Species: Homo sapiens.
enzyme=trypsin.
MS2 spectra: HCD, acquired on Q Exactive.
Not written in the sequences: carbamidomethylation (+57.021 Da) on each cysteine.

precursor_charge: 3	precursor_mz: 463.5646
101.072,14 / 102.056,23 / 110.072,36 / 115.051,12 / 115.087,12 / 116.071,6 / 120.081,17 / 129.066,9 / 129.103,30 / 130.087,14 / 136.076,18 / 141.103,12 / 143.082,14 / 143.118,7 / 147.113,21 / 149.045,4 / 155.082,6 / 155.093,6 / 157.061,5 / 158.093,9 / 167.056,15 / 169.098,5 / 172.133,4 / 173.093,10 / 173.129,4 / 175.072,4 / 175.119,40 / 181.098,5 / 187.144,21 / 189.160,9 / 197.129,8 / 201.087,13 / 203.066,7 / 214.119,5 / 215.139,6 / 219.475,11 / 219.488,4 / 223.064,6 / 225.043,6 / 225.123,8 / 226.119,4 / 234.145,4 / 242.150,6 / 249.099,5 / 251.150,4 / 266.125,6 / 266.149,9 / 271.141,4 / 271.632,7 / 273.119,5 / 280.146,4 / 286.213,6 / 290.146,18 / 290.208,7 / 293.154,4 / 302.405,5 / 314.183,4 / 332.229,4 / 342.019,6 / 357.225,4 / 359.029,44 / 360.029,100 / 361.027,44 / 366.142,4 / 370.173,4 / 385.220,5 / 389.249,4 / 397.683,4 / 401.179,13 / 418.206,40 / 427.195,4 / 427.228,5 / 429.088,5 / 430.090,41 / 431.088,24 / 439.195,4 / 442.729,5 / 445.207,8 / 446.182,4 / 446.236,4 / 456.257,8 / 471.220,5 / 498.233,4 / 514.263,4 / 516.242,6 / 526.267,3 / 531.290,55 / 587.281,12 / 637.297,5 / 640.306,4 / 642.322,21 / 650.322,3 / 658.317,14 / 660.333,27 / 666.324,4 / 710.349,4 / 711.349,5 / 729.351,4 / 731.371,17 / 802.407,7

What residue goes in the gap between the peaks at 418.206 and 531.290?
gap=113.084; residue=leucine or isoleucine (L/I); residue mass=113.084

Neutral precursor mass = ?
That works out to 1387.672 Da: (m/z − 1.00728) × 3.

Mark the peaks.
m/z 175.119: y1
m/z 290.146: y2
m/z 418.206: y3
m/z 531.290: y4
m/z 266.149: y4²⁺
m/z 660.333: y5
m/z 731.371: y6
m/z 802.407: y7
m/z 203.066: b2
m/z 445.207: b3
m/z 516.242: b4
m/z 587.281: b5
m/z 658.317: b6
m/z 729.351: b7
m/z 158.093: y1-NH3
m/z 273.119: y2-NH3
m/z 401.179: y3-NH3
m/z 514.263: y4-NH3
m/z 642.322: y5-H2O
m/z 427.195: b3-H2O
m/z 498.233: b4-H2O
m/z 640.306: b6-H2O
m/z 711.349: b7-H2O
m/z 175.072: a2
m/z 214.119: AAA internal
m/z 385.220: K(+114.04)AA internal
m/z 456.257: K(+114.04)AAA internal
m/z 101.072: imm. Q
m/z 102.056: imm. E

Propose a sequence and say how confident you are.
SDK(+114.04)AAAAELQDR (confidence 99%)

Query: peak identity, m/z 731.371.
The peak at m/z 731.371 is assigned to y6, which represents the last 6 residues (AELQDR), charge 1+.

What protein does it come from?
Coiled-coil and C2 domain-containing protein 2A (CC2D2A, Q9P2K1), residues 1488 to 1499.

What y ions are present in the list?
y1, y2, y3, y4, y5, y6 and y7.